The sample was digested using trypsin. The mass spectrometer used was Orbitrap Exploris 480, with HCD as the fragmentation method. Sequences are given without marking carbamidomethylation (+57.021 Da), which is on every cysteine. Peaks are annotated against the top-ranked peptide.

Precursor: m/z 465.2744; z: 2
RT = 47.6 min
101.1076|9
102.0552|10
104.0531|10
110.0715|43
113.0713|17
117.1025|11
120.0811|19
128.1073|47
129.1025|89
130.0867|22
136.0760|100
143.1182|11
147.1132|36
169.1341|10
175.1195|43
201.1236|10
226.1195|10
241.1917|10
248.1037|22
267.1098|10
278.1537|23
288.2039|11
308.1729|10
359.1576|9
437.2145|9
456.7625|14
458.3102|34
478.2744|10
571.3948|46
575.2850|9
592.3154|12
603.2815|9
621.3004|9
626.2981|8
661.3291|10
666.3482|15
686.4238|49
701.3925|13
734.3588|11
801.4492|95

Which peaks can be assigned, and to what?
175.1195: y1
288.2039: y2
458.3102: y4
571.3948: y5
686.4238: y6
801.4492: y7
359.1576: b3
226.1195: b2-H2O
101.1076: a1
456.7625: prec-NH3^2

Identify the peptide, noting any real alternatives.
  KDDIGLIR, probability 0.99

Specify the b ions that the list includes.
b3.